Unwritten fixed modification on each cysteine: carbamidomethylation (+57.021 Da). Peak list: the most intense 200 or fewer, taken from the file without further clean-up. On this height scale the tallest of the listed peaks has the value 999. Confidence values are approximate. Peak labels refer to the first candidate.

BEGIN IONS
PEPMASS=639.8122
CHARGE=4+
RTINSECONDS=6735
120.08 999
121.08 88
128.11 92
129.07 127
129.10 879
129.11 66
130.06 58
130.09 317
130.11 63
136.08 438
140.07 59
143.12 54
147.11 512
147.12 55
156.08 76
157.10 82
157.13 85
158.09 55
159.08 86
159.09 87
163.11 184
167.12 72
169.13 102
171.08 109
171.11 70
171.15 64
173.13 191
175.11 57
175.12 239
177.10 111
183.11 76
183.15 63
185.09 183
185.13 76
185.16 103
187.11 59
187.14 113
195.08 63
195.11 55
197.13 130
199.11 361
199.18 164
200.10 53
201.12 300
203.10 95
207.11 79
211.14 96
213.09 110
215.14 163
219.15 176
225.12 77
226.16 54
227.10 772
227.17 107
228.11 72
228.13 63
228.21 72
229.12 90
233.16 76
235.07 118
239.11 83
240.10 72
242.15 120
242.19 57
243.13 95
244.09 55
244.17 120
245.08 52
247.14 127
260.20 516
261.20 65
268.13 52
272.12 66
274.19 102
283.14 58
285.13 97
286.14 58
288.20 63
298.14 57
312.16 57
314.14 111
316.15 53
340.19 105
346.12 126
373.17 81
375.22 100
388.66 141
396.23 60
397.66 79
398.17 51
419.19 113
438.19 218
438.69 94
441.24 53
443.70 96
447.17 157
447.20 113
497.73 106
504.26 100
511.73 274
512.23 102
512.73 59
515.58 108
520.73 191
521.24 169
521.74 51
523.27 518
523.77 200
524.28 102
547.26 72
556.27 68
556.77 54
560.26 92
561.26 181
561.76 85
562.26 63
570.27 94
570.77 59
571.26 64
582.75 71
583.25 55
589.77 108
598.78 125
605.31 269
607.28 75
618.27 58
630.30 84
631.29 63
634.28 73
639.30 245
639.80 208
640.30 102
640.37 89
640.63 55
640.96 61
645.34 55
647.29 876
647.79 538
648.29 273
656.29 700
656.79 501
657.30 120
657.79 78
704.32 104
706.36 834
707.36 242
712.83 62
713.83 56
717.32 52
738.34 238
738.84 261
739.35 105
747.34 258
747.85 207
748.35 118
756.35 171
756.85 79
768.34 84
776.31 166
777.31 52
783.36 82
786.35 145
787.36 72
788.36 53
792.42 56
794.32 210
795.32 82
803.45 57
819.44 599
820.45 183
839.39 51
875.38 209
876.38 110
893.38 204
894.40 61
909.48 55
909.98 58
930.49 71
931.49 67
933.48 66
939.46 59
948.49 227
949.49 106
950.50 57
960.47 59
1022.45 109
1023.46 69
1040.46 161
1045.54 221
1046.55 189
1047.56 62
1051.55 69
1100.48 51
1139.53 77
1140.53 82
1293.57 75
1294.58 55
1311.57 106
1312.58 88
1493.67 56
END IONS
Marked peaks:
mz,ion
120.08,Imm-F
121.08,Imm-F isotope
129.10,y1-18
130.09,y1-17
147.11,y1
157.10,internal-VG
173.13,internal-LS-28
175.11,internal-TT-28
183.11,internal-LS-18
185.09,internal-SP
187.14,internal-IT-28
197.13,internal-IT-18
199.11,internal-PE-28
201.12,internal-LS
203.10,internal-TT
215.14,internal-IT
219.15,internal-VF-28
225.12,internal-EI-18
227.10,internal-PE
228.11,internal-PE isotope
229.12,internal-DL
240.10,b2-18
242.19,y2-18
243.13,internal-EI
244.09,internal-QD
245.08,internal-ED
247.14,internal-VF
260.20,y2
261.20,y2 isotope
272.12,internal-VGD
285.13,internal-HF
286.14,internal-GDL
298.14,internal-DLS-18
314.14,internal-SPE
316.15,internal-DLS
340.19,internal-PEI
346.12,internal-TED
373.17,internal-GDLS
375.22,y3
388.66,b6-18^2
397.66,b6^2
398.17,b6^2 isotope
419.19,internal-FVGD
438.19,b7-18^2
438.69,b7-18^2 isotope
441.24,internal-PEIT
447.17,internal-TTED
447.20,b7^2
504.26,y4
511.73,b8-18^2
512.23,b8-18^2 isotope
512.73,b8-18^2 2nd isotope
520.73,b8^2
521.24,b8^2 isotope
521.74,b8^2 2nd isotope
523.27,y9^2
523.77,y9^2 isotope
524.28,y9^2 2nd isotope
561.26,b9-18^2
561.76,b9-18^2 isotope
562.26,b9-18^2 2nd isotope
570.27,b9^2
570.77,b9^2 isotope
589.77,b10-18^2
598.78,b10^2
605.31,y5
647.29,b11-18^2
647.79,b11-18^2 isotope
648.29,b11-18^2 2nd isotope
656.29,b11^2
656.79,b11^2 isotope
657.30,b11^2 2nd isotope
704.32,b12-17^2
706.36,y6
707.36,y6 isotope
712.83,b12^2
747.34,b13-18^2
747.85,b13-18^2 isotope
748.35,b13-18^2 2nd isotope
756.35,b13^2
756.85,b13^2 isotope
776.31,b6-18
777.31,b6-18 isotope
794.32,b6
795.32,b6 isotope
819.44,y7
820.45,y7 isotope
875.38,b7-18
876.38,b7-18 isotope
893.38,b7
930.49,y8-18
931.49,y8-18 isotope
948.49,y8
949.49,y8 isotope
950.50,y8 2nd isotope
1022.45,b8-18
1023.46,b8-18 isotope
1040.46,b8
1045.54,y9
1046.55,y9 isotope
1047.56,y9 2nd isotope
1139.53,b9
1140.53,b9 isotope
1293.57,b11-18
1294.58,b11-18 isotope
1311.57,b11
1312.58,b11 isotope
1493.67,b13-18
Candidates, best first:
1. [+42.0106]-SQDHFHVFVGDLSPEITTEDIK: low
Neutral mass: 2555.220 Da

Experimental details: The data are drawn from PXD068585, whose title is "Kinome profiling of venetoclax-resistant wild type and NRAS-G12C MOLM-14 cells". Taxonomy: Homo sapiens. Sample conditions: strain: MOLM-14; material: cells; genotype: NRAS G12C; extract: multiplexed kinase inhibitor bead enrichment. For digestion, trypsin was used. Fragmentation: HCD; instrument: Q Exactive HF.